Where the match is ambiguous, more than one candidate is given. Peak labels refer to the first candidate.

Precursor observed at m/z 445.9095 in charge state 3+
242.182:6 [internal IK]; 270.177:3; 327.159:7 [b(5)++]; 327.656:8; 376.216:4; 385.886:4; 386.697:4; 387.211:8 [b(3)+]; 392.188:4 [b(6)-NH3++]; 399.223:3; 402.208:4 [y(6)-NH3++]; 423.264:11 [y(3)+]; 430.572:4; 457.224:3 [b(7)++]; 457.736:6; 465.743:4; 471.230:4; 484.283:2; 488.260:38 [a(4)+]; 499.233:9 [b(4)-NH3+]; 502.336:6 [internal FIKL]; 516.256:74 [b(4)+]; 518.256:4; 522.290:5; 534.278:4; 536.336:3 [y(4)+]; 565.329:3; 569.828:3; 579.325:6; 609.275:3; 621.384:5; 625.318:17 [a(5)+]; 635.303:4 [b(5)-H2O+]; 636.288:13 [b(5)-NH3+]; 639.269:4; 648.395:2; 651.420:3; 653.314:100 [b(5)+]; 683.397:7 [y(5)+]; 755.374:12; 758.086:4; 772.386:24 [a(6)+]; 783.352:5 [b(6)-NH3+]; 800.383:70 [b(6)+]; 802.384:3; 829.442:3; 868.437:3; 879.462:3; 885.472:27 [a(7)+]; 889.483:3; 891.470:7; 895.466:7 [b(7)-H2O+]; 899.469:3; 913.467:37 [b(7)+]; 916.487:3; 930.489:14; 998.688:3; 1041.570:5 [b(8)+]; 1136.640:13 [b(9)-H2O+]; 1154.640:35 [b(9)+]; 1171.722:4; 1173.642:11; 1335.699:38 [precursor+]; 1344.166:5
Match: RVMEHFIKLY
P(correct): 0.99
PTMs: none
Calculated monoisotopic mass: 1334.7169 Da
Mass error: -7.7 ppm
Explained intensity: 77%
Order taken from the database: R1-M3

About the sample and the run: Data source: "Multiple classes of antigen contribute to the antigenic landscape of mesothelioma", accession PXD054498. Source organism: Homo sapiens. The sample: material: pleural effusion cells; clinical group: epithelioid malignant pleural mesothelioma; extract: HLA class I peptides (W6/32 immunoprecipitation). Which protease was used? None; the peptides were measured undigested. The data come from Bruker Daltonics timsTOF series.